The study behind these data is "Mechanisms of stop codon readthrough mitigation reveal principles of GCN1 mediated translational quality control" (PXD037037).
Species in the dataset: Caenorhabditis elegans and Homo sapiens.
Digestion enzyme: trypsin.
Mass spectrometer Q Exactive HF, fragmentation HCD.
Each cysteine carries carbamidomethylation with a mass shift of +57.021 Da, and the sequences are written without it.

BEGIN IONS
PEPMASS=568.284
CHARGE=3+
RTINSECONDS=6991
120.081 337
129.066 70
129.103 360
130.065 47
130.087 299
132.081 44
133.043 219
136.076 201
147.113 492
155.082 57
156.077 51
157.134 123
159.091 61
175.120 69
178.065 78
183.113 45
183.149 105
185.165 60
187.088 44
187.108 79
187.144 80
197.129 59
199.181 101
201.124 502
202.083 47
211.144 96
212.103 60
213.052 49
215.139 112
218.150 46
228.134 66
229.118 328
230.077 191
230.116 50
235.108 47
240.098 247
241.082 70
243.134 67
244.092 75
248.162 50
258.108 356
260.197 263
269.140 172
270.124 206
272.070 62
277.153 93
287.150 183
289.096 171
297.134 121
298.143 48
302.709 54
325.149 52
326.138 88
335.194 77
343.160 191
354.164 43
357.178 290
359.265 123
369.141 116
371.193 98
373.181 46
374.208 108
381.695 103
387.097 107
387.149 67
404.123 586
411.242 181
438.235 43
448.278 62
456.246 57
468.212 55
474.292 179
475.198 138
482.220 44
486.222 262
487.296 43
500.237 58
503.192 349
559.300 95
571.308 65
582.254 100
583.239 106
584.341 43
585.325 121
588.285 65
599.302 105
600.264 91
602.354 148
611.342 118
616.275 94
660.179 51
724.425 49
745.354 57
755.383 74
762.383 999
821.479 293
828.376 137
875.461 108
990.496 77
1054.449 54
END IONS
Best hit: VEQELNDICQDVLK
Conf.: 0.99
Mods: only the fixed ones
Theoretical neutral mass: 1701.8244 Da
Share of listed intensity explained: 51%
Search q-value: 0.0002
Source protein: 14-3-3-like protein 1 (par-5, P41932)
Observed mass: 1701.830 Da
Order taken from the database: V1-E2
Fragment ions:
129.103: y(1)-H2O
130.087: y(1)-NH3
133.043: Imm-C(cam)
147.113: y(1)
201.124: a(2)
229.118: b(2)
260.197: y(2)
343.160: internal LND
357.178: b(3)
359.265: y(3)
369.141: internal EQE-H2O
371.193: internal QEL
373.181: y(6)-NH3++
381.695: y(6)++
387.149: internal EQE
404.123: internal CQD
438.235: y(7)++
456.246: internal LNDI
468.212: b(4)-H2O
474.292: y(4)
486.222: b(4)
500.237: internal EQEL
503.192: internal NDIC
571.308: a(5)
584.341: y(5)-H2O
585.325: y(5)-NH3
599.302: b(5)
602.354: y(5)
745.354: y(6)-NH3
762.383: y(6)
828.376: b(7)
875.461: y(7)
990.496: y(8)